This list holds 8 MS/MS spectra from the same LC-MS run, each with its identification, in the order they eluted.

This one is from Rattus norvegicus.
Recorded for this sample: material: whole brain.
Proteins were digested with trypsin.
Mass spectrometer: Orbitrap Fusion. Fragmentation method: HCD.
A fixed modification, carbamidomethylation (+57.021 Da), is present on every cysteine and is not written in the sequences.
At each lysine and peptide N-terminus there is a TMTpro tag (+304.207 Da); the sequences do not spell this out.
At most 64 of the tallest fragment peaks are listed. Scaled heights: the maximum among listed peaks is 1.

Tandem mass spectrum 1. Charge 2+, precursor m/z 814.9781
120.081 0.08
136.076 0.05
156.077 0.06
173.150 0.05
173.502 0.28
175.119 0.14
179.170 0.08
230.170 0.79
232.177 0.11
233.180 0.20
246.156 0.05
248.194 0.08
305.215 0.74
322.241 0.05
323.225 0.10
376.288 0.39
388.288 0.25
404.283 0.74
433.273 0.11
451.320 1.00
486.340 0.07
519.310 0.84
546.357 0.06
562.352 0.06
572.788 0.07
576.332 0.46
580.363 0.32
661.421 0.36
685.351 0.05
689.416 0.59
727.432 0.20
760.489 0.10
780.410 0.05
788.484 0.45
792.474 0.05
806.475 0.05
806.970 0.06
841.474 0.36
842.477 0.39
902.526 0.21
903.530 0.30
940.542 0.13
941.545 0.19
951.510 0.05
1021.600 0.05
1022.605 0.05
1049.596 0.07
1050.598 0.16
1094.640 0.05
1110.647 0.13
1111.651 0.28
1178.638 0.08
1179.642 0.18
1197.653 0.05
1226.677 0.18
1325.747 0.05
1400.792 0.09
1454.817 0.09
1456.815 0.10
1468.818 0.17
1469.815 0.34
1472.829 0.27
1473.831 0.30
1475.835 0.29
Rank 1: VDGLVNFEK - confident
Fragment assignments:
451.320 y(1) +K
580.363 y(2) +E
727.432 y(3) +F
841.474 y(4) +N
940.542 y(5) +V
1110.647 y(7) +GL
404.283 b(1) +V
519.310 b(2) +D
576.332 b(3) +G
689.416 b(4) +L
788.484 b(5) +V
902.526 b(6) +N
1049.596 b(7) +F
1178.638 b(8) +E
562.352 y(2)-18
376.288 a(1)
661.421 a(4)
760.489 a(5)
1021.600 a(7)
120.081 immonium F
305.215 cleaved tag
842.477 y(4) isotope
1022.605 a(7) isotope

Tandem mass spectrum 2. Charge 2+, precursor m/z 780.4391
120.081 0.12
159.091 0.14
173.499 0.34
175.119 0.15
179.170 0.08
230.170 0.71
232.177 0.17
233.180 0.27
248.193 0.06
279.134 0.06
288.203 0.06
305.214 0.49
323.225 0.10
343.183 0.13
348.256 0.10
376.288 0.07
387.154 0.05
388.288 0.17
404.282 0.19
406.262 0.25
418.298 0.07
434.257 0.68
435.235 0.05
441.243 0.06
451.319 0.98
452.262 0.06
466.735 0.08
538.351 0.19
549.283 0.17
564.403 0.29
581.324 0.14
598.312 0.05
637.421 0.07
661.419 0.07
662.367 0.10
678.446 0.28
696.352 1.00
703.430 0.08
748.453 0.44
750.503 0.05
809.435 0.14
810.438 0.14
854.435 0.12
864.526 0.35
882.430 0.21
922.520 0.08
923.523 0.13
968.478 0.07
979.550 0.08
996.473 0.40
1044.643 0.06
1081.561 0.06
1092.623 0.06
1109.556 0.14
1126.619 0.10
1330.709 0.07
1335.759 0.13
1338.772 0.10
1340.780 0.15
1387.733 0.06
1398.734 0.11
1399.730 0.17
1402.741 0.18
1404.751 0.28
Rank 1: EFDWNLK - confident
Fragment assignments:
451.319 y(1) +K
564.403 y(2) +L
678.446 y(3) +N
864.526 y(4) +W
979.550 y(5) +D
1126.619 y(6) +F
434.257 b(1) +E
581.324 b(2) +F
696.352 b(3) +D
882.430 b(4) +W
996.473 b(5) +N
1109.556 b(6) +L
661.419 y(3)-17
406.262 a(1)
854.435 a(4)
968.478 a(5)
1081.561 a(6)
120.081 immonium F
159.091 immonium W
305.214 cleaved tag

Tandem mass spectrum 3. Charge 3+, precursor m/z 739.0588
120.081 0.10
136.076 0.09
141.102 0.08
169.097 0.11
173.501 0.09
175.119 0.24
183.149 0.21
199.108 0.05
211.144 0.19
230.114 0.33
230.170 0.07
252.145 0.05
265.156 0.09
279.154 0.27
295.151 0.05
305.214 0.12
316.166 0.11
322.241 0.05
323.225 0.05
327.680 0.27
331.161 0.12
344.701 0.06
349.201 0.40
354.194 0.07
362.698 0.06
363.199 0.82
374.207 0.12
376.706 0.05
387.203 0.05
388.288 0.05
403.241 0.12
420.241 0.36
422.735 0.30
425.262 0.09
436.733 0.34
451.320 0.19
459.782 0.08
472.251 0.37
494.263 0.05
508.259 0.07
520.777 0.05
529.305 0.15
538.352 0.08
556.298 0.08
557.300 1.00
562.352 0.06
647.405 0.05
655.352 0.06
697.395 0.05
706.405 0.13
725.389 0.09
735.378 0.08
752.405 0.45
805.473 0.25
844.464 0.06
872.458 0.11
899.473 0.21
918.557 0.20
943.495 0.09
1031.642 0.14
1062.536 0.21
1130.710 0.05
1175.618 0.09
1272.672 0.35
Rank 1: DHPAFAPLYFPTELHR - confident
Fragment assignments:
175.119 y(1) +R
425.262 y(3) +LH
655.352 y(5) +TE
752.405 y(6) +P
376.706 y(6)^2+
899.473 y(7) +F
1062.536 y(8) +Y
1175.618 y(9) +L
1272.672 y(10) +P
420.241 b(1) +D
557.300 b(2) +H
279.154 b(2)^2+
327.680 b(3)^2+ +P
725.389 b(4) +A
363.199 b(4)^2+
872.458 b(5) +F
436.733 b(5)^2+
943.495 b(6) +A
472.251 b(6)^2+
520.777 b(7)^2+ +P
295.151 y(2)-17
735.378 y(6)-17
354.194 b(4)-18^2+
529.305 a(2)
697.395 a(4)
844.464 a(5)
141.102 internal PA-28
169.097 internal PA
183.149 internal PL-28
199.108 internal PT
211.144 internal PL
316.166 internal PAF
374.207 internal PLY
387.203 internal PAFA
120.081 immonium F
136.076 immonium Y
305.214 cleaved tag

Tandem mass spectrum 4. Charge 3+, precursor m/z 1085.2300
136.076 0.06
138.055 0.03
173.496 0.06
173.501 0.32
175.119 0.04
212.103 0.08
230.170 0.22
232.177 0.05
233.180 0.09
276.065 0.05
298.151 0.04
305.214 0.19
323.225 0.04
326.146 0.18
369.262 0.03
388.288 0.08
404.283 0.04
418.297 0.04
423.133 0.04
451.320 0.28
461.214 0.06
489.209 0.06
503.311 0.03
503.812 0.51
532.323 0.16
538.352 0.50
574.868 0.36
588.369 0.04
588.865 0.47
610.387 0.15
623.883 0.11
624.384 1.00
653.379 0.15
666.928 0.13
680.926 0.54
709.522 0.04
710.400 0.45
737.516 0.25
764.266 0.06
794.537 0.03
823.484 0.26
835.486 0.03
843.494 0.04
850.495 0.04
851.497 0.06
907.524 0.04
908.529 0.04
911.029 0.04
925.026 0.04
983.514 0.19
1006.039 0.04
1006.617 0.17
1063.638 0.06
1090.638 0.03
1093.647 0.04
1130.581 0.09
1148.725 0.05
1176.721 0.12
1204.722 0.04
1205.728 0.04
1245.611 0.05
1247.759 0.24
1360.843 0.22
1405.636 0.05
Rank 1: KGPDGLALPNNYCDFCLGDSK - confident
Fragment assignments:
451.320 y(1) +K
538.352 y(2) +S
653.379 y(3) +D
710.400 y(4) +G
823.484 y(5) +L
983.514 y(6) +C
1130.581 y(7) +F
1245.611 y(8) +D
1405.636 y(9) +C
737.516 b(1) +K
369.262 b(1)^2+
794.537 b(2) +G
1006.617 b(4) +PD
503.812 b(4)^2+
1063.638 b(5) +G
532.323 b(5)^2+
1176.721 b(6) +L
588.865 b(6)^2+
1247.759 b(7) +A
624.384 b(7)^2+
1360.843 b(8) +L
680.926 b(8)^2+
843.494 b(11)^2+ +PNN
925.026 b(12)^2+ +Y
709.522 a(1)
1148.725 a(6)
212.103 internal PN
276.065 internal CD
326.146 internal PNN
423.133 internal CDF
489.209 internal PNNY
764.266 internal PNNYCD
136.076 immonium Y
305.214 cleaved tag

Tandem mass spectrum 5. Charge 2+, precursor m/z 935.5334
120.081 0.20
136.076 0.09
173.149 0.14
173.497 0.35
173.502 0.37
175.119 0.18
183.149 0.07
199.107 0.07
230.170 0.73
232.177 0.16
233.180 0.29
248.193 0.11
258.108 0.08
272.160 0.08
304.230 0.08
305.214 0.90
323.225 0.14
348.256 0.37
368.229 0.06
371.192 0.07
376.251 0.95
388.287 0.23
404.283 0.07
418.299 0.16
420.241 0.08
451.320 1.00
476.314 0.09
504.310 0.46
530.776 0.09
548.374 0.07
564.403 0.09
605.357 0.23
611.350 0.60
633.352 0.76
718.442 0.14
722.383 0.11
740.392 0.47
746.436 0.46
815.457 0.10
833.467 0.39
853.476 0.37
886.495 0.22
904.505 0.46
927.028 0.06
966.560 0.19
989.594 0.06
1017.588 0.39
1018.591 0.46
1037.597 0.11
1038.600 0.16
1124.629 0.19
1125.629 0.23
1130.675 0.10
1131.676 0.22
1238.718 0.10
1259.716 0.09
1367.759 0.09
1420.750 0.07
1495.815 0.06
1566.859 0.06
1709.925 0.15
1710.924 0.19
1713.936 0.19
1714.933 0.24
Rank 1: AQELSALLECK - confident
Fragment assignments:
451.320 y(1) +K
611.350 y(2) +C
740.392 y(3) +E
853.476 y(4) +L
966.560 y(5) +L
1037.597 y(6) +A
1124.629 y(7) +S
376.251 b(1) +A
504.310 b(2) +Q
633.352 b(3) +E
746.436 b(4) +L
833.467 b(5) +S
904.505 b(6) +A
1017.588 b(7) +L
1130.675 b(8) +L
1259.716 b(9) +E
722.383 y(3)-18
815.457 b(5)-18
886.495 b(6)-18
348.256 a(1)
476.314 a(2)
605.357 a(3)
718.442 a(4)
989.594 a(7)
258.108 internal QE
272.160 internal LSA
371.192 internal QEL
305.214 cleaved tag
1018.591 b(7) isotope
1125.629 y(7) isotope

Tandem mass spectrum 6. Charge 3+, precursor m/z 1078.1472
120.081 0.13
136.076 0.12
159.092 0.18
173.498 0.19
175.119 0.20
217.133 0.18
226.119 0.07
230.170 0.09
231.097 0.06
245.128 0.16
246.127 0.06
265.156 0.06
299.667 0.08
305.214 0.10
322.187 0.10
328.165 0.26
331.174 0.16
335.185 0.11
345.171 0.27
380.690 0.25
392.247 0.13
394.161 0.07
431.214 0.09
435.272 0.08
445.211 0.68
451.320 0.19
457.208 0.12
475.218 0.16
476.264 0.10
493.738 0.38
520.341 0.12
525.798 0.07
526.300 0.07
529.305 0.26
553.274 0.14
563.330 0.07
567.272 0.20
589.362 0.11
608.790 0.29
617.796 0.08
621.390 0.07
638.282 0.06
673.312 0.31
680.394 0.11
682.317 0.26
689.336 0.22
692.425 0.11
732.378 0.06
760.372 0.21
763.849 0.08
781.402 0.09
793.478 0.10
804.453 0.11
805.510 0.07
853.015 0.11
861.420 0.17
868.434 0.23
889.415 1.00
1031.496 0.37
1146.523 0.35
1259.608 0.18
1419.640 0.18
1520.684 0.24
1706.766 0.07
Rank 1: SHCAEPFTEYWTCLDYSSMQLFR - fairly confident
Fragment assignments:
175.119 y(1) +R
322.187 y(2) +F
435.272 y(3) +L
563.330 y(4) +Q
781.402 y(6) +SM
868.434 y(7) +S
1031.496 y(8) +Y
1146.523 y(9) +D
1259.608 y(10) +L
1419.640 y(11) +C
1520.684 y(12) +T
1706.766 y(13) +W
392.247 b(1) +S
529.305 b(2) +H
265.156 b(2)^2+
689.336 b(3) +C
345.171 b(3)^2+
760.372 b(4) +A
380.690 b(4)^2+
889.415 b(5) +E
445.211 b(5)^2+
493.738 b(6)^2+ +P
567.272 b(7)^2+ +F
617.796 b(8)^2+ +T
682.317 b(9)^2+ +E
763.849 b(10)^2+ +Y
608.790 b(8)-18^2+
673.312 b(9)-18^2+
732.378 a(4)
861.420 a(5)
217.133 internal PF-28
231.097 internal TE
245.128 internal PF
394.161 internal TEY
475.218 internal EPFT
638.282 internal PFTEY
120.081 immonium F
136.076 immonium Y
159.092 immonium W
305.214 cleaved tag

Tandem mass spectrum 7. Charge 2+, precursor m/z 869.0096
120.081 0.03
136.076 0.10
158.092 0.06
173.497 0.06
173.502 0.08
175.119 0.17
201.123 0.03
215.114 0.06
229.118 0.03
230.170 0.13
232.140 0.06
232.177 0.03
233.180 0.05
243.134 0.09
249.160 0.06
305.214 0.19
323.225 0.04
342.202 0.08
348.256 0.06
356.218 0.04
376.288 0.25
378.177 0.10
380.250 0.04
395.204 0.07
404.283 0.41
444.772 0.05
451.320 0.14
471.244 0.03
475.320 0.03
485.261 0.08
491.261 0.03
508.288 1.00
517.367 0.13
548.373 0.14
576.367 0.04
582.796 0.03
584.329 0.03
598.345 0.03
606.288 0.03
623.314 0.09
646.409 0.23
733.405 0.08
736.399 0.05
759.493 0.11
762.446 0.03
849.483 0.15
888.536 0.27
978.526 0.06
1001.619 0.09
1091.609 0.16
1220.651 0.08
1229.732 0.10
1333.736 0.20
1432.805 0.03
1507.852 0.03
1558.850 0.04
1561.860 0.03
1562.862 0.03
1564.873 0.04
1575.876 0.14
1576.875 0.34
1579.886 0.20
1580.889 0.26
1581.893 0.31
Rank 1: VLELEILDLYGR - confident
Fragment assignments:
175.119 y(1) +R
232.140 y(2) +G
395.204 y(3) +Y
508.288 y(4) +L
623.314 y(5) +D
736.399 y(6) +L
849.483 y(7) +I
978.526 y(8) +E
1091.609 y(9) +L
1220.651 y(10) +E
1333.736 y(11) +L
404.283 b(1) +V
517.367 b(2) +L
646.409 b(3) +E
759.493 b(4) +L
888.536 b(5) +E
1001.619 b(6) +I
1229.732 b(8) +LD
158.092 y(1)-17
215.114 y(2)-17
378.177 y(3)-17
491.261 y(4)-17
606.288 y(5)-17
376.288 a(1)
201.123 internal LD-28
229.118 internal LD
243.134 internal LE
342.202 internal ILD
356.218 internal LEL
471.244 internal EILD
485.261 internal LELE
136.076 immonium Y
305.214 cleaved tag

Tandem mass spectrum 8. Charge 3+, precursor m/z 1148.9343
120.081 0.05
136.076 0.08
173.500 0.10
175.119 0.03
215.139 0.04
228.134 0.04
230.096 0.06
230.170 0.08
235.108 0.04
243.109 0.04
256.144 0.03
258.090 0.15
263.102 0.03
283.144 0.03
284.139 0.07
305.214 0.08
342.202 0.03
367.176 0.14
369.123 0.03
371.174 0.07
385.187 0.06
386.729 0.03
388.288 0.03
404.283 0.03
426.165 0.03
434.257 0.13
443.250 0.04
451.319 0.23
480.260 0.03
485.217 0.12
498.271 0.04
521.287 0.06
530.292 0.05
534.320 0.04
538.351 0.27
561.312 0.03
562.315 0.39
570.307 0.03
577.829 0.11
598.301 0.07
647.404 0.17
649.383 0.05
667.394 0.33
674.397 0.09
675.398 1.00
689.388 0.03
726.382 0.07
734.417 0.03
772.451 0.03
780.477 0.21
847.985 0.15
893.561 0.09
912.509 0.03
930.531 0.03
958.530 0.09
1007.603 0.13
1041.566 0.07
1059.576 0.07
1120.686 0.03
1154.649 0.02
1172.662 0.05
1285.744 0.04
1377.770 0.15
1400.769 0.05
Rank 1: EQIPWTLIDFYDNQPCINLIESK - confident
Fragment assignments:
451.319 y(1) +K
538.351 y(2) +S
667.394 y(3) +E
780.477 y(4) +I
893.561 y(5) +L
1007.603 y(6) +N
1120.686 y(7) +I
1377.770 y(9) +PC
689.388 y(9)^2+
434.257 b(1) +E
562.315 b(2) +Q
675.398 b(3) +I
772.451 b(4) +P
958.530 b(5) +W
1059.576 b(6) +T
1172.662 b(7) +L
1285.744 b(8) +I
1400.769 b(9) +D
649.383 y(3)-18
1041.566 b(6)-18
1154.649 b(7)-18
534.320 a(2)
647.404 a(3)
930.531 a(5)
215.139 internal TL
228.134 internal IN
230.096 internal PC-28
235.108 internal DF-28
243.109 internal NQ
256.144 internal PW-28
258.090 internal PC
263.102 internal DF
284.139 internal PW
342.202 internal LID
367.176 internal PWT-18
371.174 internal PCI
385.187 internal PWT
426.165 internal DFY
443.250 internal TLID
485.217 internal PCIN
498.271 internal IPWT
598.301 internal PCINL
726.382 internal PWTLID
120.081 immonium F
136.076 immonium Y
305.214 cleaved tag